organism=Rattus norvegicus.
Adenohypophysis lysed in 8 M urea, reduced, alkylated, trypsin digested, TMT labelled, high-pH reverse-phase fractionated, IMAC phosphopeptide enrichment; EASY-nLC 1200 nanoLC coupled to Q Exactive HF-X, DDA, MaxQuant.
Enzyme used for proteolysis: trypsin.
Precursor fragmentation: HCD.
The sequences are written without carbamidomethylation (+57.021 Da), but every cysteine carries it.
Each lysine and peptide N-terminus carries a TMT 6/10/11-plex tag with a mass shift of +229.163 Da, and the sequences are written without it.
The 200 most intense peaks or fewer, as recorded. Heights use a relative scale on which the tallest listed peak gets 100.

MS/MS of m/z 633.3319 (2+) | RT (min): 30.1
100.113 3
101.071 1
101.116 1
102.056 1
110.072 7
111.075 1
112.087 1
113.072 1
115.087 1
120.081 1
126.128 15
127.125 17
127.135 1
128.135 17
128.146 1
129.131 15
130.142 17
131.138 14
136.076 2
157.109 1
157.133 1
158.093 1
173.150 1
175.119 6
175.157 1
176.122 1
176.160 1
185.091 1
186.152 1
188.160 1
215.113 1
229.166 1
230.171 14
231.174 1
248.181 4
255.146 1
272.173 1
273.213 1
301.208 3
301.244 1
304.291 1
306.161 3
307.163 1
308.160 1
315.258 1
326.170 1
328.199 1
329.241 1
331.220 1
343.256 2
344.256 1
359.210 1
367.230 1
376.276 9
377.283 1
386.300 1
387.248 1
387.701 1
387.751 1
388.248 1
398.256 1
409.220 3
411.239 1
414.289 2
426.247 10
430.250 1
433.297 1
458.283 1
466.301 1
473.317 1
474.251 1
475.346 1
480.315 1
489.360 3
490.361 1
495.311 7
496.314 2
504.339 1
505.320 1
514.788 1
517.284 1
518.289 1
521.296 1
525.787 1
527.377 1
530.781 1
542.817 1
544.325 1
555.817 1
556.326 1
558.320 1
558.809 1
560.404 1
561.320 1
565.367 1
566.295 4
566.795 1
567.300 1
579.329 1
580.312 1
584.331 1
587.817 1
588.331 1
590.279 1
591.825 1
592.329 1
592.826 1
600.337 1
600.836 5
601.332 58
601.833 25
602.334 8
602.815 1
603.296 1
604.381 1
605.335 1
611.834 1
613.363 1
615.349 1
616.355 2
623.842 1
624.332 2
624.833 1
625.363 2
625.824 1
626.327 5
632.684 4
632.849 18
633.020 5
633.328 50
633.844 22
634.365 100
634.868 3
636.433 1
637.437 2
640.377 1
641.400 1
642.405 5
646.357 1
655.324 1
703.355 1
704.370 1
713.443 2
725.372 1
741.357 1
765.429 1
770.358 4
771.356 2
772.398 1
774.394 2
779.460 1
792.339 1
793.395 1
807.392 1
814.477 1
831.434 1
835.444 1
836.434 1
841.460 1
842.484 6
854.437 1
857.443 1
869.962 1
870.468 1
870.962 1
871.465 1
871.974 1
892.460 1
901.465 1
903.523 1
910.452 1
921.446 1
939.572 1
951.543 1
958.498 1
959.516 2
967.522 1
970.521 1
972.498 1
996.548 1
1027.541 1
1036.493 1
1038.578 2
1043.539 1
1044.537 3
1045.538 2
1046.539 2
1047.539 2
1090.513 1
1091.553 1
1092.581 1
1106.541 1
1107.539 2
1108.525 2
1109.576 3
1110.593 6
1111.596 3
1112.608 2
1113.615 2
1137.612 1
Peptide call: AECLAM(+15.99)LGR
Assignment confidence: very likely, 90%
Other contenders: none found
Chemical formula: C49[13C]4H93N14[15N]O16S2 | Monoisotopic mass: 1264.6471 Da | Mass error: +1.7 ppm | Cleavages seen: 7 of 8 | Source protein: DnaJ homolog subfamily C member 7 (Dnajc7, A0A0G2K435) | Protein's organism: Rattus norvegicus | Observed mass: 1264.649 Da | Order taken from the database: L7-G8
Marked peaks: 102.056 immonium E, 112.087 immonium R-NH3, 126.128 reporter ion, 127.125 reporter ion, 127.135 reporter ion, 128.135 reporter ion, 129.131 reporter ion, 130.142 reporter ion, 131.138 reporter ion, 157.109 y1-H2O, 158.093 y1-NH3, 175.119 y1, 176.122 y1 M+1, 215.113 y2-NH3, 230.171 whole tag, 231.174 whole tag M+1, 273.213 a1, 301.208 b1, 328.199 y3-NH3, 430.250 b2, 474.251 y4-H2O, 590.279 b3, 601.332 p-CH4SO++, 601.833 p-CH4SO++ M+1, 602.334 p-CH4SO++ M+2, 624.332 p-H2O++, 624.833 p-H2O++ M+1, 633.328 p++, 703.355 b4, 774.394 b5, 857.443 b6-CH4SO, 921.446 b6, 970.521 b7-CH4SO, 1027.541 b8-CH4SO, 1091.553 b8